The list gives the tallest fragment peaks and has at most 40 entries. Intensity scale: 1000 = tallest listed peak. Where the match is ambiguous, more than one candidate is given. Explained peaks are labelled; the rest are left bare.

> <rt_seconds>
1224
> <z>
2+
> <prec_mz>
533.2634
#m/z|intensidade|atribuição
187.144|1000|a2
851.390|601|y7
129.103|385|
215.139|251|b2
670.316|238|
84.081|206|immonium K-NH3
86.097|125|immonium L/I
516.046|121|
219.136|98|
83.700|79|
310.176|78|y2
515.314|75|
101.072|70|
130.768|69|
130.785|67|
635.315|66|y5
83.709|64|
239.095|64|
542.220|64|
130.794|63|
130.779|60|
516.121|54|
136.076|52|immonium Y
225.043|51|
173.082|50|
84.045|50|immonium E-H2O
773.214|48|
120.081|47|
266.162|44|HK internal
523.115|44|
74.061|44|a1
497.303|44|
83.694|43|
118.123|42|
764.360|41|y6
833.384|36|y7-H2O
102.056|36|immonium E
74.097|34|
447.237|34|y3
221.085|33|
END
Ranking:
- TLSESTHKY (0.99)
Mods: none; Elemental formula: C46H72N12O17; Calculated mass: 1064.5138 Da; Error: -1.5 ppm; Share of listed intensity explained: 57%; Bonds covered: 5 of 8; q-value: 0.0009; Source protein: Conserved oligomeric Golgi complex subunit 2 (COG2, Q14746); Organism: Homo sapiens

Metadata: Species: Homo sapiens. Protease treatment was omitted before the peptides were measured. Mass spectrometer used: Q Exactive HF.